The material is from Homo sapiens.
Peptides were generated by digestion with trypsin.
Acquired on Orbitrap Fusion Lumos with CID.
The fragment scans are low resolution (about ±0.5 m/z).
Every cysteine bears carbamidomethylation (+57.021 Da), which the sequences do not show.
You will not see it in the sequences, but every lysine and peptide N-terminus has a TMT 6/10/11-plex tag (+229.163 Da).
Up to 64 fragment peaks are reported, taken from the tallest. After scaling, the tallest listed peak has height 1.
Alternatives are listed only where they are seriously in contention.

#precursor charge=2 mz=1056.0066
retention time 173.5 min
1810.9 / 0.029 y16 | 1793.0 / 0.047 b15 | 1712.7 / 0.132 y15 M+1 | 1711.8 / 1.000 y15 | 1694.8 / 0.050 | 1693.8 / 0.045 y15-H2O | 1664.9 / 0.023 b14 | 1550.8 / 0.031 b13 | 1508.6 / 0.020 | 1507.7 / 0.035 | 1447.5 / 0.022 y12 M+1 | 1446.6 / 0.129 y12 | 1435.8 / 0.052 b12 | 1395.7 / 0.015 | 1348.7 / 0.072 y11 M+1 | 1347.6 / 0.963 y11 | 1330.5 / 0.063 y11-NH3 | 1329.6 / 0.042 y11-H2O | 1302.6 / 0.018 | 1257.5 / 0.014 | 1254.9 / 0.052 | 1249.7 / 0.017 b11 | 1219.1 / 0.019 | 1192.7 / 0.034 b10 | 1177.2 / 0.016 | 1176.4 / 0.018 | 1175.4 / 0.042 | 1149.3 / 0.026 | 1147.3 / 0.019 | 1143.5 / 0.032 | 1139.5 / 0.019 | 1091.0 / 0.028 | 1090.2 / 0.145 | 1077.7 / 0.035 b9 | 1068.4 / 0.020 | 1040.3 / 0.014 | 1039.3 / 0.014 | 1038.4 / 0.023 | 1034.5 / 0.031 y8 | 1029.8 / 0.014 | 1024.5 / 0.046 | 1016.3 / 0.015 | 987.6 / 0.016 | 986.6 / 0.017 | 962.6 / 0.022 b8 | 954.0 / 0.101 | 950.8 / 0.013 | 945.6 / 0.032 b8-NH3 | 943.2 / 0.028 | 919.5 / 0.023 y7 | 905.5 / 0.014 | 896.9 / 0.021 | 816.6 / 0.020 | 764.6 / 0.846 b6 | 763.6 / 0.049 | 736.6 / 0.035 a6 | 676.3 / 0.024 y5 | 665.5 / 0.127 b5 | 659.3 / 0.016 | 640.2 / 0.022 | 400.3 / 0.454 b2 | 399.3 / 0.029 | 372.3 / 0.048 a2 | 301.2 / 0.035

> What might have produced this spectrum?
#1 AVPPAVPTDDGWDNQNW	99%

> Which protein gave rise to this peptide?
ADP-ribosylation factor GTPase-activating protein 1 (ARFGAP1, Q8N6T3), residues 390 to 406.

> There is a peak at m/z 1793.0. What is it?
The signal at m/z 1793.0 corresponds to b15, namely the first 15 residues (AVPPAVPTDDGWDNQ), charge 1+.

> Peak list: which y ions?
y5, y7, y8, y11, y12, y15 and y16.

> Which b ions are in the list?
b2, b5, b6, b8, b9, b10, b11, b12, b13, b14 and b15.